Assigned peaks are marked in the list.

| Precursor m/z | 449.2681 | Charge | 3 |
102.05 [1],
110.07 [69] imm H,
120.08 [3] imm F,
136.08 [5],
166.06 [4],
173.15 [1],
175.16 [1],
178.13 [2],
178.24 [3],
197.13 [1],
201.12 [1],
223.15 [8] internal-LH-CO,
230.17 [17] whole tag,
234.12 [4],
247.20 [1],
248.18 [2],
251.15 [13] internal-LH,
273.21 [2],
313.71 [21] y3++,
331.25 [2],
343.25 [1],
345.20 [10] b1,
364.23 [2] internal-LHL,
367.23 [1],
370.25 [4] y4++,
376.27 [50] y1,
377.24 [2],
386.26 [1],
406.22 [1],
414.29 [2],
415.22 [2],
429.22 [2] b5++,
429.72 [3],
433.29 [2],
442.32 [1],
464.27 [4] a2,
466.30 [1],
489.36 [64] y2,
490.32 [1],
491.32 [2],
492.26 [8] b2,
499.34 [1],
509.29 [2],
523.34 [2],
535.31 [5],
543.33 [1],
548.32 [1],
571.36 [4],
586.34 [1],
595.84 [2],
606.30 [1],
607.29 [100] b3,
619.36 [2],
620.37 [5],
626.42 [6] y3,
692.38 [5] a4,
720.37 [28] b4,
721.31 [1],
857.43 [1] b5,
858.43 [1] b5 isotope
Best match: [TMT6plex]-DFDLHLK[TMT6plex]
Conf.: very high, 99%
Mods: a TMT 6/10/11-plex tag on the N-terminus and a TMT 6/10/11-plex tag on K7
Elemental formula: C57[13C]8H102N12[15N]2O16
Theoretical neutral mass: 1344.7807 Da
Precursor error: +1.3 ppm
Share of listed intensity explained: 84%
Bonds covered: 6 of 6
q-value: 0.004
Protein: AHNAK nucleoprotein (AHNAK, A0ABI8ARF9)
Organism: Felis catus
Neutral mass: 1344.782 Da

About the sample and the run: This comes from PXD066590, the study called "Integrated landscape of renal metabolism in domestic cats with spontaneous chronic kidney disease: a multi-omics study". Sample species: Felis catus. Digestion: trypsin. Analysis was carried out on Orbitrap Fusion Lumos.